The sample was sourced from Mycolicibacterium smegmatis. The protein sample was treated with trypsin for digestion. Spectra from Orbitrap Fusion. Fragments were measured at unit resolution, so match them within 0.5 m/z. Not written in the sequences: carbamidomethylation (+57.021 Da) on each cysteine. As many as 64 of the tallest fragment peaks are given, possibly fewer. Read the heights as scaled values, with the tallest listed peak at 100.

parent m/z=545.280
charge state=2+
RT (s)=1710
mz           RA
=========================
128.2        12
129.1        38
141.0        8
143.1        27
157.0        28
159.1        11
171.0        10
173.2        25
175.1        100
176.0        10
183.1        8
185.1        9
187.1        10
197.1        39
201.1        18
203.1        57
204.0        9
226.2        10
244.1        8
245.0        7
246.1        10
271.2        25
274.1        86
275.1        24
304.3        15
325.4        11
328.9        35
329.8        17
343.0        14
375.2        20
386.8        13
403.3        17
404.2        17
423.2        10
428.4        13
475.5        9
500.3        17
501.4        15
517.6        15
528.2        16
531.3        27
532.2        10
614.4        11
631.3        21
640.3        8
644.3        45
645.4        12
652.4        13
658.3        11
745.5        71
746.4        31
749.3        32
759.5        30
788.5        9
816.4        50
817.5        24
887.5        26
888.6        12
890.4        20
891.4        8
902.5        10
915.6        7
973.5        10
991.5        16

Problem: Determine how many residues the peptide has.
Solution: 10 residues.

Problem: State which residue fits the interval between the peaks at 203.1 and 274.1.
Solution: The gap is 71.0, which matches alanine (A), residue mass 71.0.

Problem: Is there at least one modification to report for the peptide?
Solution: No modification to report.

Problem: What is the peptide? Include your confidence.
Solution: SDAATLQVER
Confidence: 0.99
Other candidates: none found

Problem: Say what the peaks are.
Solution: y1-H2O 157.0 | y1 or a2 175.1 | b2-H2O 185.1 | b2 203.1 | a3 246.1 | b3 274.1 | y2 304.3 | y3 403.3 | y4 531.3 | y4 isotope 532.2 | y5 644.3 | y5 isotope 645.4 | y6 745.5 | y6 isotope 746.4 | y7 816.4 | y7 isotope 817.5 | y8 887.5 | y8 isotope 888.6 | b9 915.6

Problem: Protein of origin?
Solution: Polyphosphate kinase-2-related domain-containing protein (MSMEI_0893, I7FEU6), residues 53 to 62; number of other genes with the same peptide: 1.

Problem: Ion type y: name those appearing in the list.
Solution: y2, y3, y4, y5, y6, y7 and y8.

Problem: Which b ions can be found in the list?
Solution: b2, b3 and b9.